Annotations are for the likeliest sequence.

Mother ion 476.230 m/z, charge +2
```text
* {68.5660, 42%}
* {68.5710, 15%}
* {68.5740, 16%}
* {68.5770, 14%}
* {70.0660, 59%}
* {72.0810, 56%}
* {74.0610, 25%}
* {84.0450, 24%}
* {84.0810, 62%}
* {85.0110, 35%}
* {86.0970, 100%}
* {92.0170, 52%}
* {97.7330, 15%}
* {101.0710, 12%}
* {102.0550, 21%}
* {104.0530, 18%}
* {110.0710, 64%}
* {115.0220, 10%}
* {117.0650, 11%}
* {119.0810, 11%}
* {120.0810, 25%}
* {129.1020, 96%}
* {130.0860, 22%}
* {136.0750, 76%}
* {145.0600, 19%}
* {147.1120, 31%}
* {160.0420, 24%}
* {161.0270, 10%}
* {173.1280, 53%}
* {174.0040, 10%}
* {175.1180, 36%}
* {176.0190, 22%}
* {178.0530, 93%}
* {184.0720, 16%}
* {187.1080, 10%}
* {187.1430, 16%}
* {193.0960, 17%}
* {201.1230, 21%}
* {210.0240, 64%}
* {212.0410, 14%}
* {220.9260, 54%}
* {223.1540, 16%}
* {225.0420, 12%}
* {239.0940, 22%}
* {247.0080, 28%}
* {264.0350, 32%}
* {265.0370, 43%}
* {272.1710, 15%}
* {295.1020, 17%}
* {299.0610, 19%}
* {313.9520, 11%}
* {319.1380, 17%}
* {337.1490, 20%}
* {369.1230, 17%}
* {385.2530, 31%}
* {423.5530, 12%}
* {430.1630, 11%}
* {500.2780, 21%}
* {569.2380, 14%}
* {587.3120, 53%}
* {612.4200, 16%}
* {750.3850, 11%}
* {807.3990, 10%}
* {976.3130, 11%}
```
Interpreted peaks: y1 +R at 175.1180, y2 +P at 272.1710, y3 +L at 385.2530, y4 +D at 500.2780, y5 +S at 587.3120, y6 +Y at 750.3850, y7 +G at 807.3990, b2 +GS at 145.0600, b3-H2O at 184.0720, a2 at 117.0650, Imm-P at 70.0660, Imm-L/I at 86.0970, Imm-Y at 136.0750
Sequences that fit: {"GSGYSDLPR": "very strong"}
Modifications: none | Formula: C40H62N12O15 | Calculated monoisotopic mass: 950.4458 Da | Cleavages seen: 7 of 8 | Neutral mass: 950.445 Da

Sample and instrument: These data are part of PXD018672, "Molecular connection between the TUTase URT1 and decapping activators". Sampled organism(s): Arabidopsis thaliana. Enzymatic digestion was performed using trypsin.